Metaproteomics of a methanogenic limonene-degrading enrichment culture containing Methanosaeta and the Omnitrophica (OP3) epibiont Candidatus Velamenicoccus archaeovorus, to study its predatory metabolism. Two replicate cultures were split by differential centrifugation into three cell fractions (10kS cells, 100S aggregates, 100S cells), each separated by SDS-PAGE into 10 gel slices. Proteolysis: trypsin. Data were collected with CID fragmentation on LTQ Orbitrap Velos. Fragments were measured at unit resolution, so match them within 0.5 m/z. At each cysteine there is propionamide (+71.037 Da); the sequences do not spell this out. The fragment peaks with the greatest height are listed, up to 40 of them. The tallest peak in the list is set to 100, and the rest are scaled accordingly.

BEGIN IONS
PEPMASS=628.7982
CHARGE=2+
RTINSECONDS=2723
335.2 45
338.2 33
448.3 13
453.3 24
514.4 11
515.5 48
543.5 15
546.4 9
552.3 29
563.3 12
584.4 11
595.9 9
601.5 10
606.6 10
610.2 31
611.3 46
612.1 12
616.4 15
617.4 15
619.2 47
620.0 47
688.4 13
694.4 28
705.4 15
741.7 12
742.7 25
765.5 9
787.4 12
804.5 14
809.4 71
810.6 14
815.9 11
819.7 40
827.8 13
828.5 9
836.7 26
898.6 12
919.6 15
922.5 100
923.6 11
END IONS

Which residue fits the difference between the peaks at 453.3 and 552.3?
gap=99.0; residue=valine (V); residue mass=99.1

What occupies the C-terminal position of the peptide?
Residue: arginine (R).

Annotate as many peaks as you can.
335.2 [b3] | 338.2 [y2] | 448.3 [b4] | 453.3 [y3] | 543.5 [y9 2+] | 546.4 [b5-NH3] | 552.3 [y4] | 563.3 [b5] | 616.4 [b6-H2O] | 620.0 [prec-H2O 2+] | 688.4 [b7-NH3] | 694.4 [y6] | 705.4 [b7] | 787.4 [b8-NH3] | 804.5 [b8] | 809.4 [y7] | 810.6 [y7 M+1] | 919.6 [b9] | 922.5 [y8] | 923.6 [y8 M+1]

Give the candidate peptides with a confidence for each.
- NGYLDAAVDYR (99%)